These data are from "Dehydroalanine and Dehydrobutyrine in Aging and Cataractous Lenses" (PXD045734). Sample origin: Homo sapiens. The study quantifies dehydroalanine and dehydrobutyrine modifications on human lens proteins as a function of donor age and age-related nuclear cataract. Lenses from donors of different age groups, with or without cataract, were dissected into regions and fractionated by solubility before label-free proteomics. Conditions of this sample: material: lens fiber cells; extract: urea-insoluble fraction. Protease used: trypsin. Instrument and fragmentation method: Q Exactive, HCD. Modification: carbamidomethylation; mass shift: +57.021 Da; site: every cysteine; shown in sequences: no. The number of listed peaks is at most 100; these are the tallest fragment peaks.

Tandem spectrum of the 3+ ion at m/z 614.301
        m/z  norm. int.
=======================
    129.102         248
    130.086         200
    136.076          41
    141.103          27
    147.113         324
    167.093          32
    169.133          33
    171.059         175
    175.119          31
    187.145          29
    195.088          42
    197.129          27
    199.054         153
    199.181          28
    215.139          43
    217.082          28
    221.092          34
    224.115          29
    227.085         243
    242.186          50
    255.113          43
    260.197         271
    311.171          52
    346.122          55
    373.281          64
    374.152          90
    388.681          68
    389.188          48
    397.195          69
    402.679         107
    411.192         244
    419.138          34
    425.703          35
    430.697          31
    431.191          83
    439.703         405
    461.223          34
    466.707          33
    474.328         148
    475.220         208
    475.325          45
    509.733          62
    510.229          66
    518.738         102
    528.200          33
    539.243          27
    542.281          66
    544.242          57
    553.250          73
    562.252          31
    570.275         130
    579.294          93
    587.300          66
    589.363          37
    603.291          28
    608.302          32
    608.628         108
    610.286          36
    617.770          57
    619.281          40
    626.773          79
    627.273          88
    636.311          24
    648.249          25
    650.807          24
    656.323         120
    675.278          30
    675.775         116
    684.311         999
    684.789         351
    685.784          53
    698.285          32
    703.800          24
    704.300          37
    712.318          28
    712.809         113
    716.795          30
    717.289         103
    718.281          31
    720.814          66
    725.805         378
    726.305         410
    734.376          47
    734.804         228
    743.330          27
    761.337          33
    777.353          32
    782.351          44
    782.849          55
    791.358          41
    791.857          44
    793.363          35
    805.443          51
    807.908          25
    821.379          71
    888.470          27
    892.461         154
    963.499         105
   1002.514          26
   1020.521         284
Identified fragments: -
First choice: no confident match
Neutral mass: 1839.881 Da